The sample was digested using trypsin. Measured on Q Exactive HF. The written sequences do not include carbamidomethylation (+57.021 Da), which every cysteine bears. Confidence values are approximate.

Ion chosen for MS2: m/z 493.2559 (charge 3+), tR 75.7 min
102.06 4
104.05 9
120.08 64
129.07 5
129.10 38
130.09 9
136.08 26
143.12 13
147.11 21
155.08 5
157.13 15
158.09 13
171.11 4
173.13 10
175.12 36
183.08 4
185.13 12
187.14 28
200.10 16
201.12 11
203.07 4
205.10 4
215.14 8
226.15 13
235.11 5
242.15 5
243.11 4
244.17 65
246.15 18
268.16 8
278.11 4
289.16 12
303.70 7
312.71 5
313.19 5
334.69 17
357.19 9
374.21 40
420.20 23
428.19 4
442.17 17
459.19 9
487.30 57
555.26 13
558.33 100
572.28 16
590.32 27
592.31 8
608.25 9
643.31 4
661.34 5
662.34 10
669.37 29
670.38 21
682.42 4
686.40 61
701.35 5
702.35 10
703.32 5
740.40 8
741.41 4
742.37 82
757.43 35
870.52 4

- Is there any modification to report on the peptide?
  No, there is none to report.

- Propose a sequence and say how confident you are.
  {"FGQGMSLAQALQAR": 0.99}

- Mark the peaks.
  m/z 558.33: y5
m/z 120.08: F immonium
m/z 686.40: y6
m/z 487.30: y4
m/z 374.21: y3
m/z 175.12: y1
m/z 757.43: y7
m/z 669.37: y6-17
m/z 246.15: y2
m/z 200.10: int AQ
m/z 157.13: int LA-28
m/z 158.09: y1-17
m/z 185.13: int LA
m/z 201.12: int SL
m/z 173.13: int SL-28
m/z 608.25: b6
m/z 104.05: M immonium
m/z 357.19: y3-17
m/z 740.40: y7-17
m/z 242.15: int LQ
m/z 703.32: b7-18
m/z 313.19: int LAQ
m/z 870.52: y8
m/z 243.11: int GQG
m/z 205.10: b2

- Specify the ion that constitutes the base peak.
  m/z 558.33 = y5; the last 5 residues (ALQAR), charge 1+.

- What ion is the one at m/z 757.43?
  m/z 757.43 is identified as y7, representing the last 7 residues (AQALQAR), charge 1+.

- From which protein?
  ATP-dependent DNA helicase (pcrA, A0AAX1K3J8), residues 669 to 682.